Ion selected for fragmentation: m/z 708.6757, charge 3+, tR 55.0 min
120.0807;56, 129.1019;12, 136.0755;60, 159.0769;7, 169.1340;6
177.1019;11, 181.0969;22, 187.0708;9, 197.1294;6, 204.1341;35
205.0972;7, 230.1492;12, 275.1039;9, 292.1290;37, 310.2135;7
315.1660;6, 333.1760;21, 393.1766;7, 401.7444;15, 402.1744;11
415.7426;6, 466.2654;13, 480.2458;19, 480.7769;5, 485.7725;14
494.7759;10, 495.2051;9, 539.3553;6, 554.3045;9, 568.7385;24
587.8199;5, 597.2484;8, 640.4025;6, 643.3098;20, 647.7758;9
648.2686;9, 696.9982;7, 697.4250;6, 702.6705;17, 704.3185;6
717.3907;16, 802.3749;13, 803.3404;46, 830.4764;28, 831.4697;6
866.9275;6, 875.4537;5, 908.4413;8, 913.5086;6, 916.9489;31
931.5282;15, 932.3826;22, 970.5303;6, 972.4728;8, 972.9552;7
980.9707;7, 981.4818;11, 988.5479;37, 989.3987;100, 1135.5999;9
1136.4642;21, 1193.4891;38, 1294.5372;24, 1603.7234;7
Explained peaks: y2 = 204.1341, y3 = 333.1760, y4 = 480.2458, y5 = 643.3098, y6 = 803.3404, y6++ = 402.1744, y7 = 932.3826, y8 = 989.3987, y8++ = 495.2051, y9 = 1136.4642, y9++ = 568.7385, y10 = 1193.4891, y10++ = 597.2484, y11 = 1294.5372, y11++ = 647.7758, y12++ = 704.3185, y14 = 1603.7234, y14++ = 802.3749, y16++ = 916.9489, y17++ = 980.9707, b2 = 292.1290, b3 = 393.1766, b6 = 717.3907, b7 = 830.4764, b7++ = 415.7426, b8 = 931.5282, b8++ = 466.2654, b9 = 988.5479, b9++ = 494.7759, b10 = 1135.5999, y1-H2O = 129.1019, y3-H2O = 315.1660, y16-NH3++ = 908.4413, y17-NH3++ = 972.4728, b2-NH3 = 275.1039, b8-H2O = 913.5086, b9-H2O = 970.5303, b9-H2O++ = 485.7725, b11-H2O++ = 587.8199, prec-H2O+++ = 702.6705, internal TG = 159.0769, internal PV-CO = 169.1340, internal GF-CO = 177.1019, internal GE = 187.0708, internal PV = 197.1294, internal GF = 205.0972, internal TK = 230.1492, internal PVL = 310.2135, Imm-F = 120.0807, Imm-Y = 136.0755
Possible peptides:
1) YQTKPVLTGFGEC(+57.02)YFEGK (confidence 99%)
Modifications: carbamidomethylation on C13
Chemical formula: C98H142N22O29S
Theoretical neutral mass: 2123.0034 Da
Mass error: +0.9 ppm
Explained intensity: 88%
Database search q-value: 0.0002
From protein: Pre-mRNA-splicing factor sap145 (sap145, Q9UUI3)
Residues: 289-306
Protein's organism: Schizosaccharomyces pombe
Precursor neutral mass: 2123.005 Da

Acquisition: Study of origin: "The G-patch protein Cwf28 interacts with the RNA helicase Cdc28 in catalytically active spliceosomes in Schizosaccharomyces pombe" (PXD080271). The sample was taken from Schizosaccharomyces pombe. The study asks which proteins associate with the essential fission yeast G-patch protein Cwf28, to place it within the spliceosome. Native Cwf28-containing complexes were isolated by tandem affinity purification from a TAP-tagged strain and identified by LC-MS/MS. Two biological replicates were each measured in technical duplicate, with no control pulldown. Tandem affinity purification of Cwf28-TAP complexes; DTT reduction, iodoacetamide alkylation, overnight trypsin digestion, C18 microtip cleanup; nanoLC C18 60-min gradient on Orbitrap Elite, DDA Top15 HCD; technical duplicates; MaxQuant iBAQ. The sample: strain: h- cwf28-TAP::KanMX4; genotype: Cwf28 C-terminally TAP-tagged; material: tandem affinity purification eluate from cells; treatment: bait: Cwf28-TAP; medium: YE + 5S, 32 °C; extract: tandem affinity purification, tryptic digest. Proteins were digested with trypsin. The spectra come from LTQ Orbitrap Elite, and fragmentation was by HCD.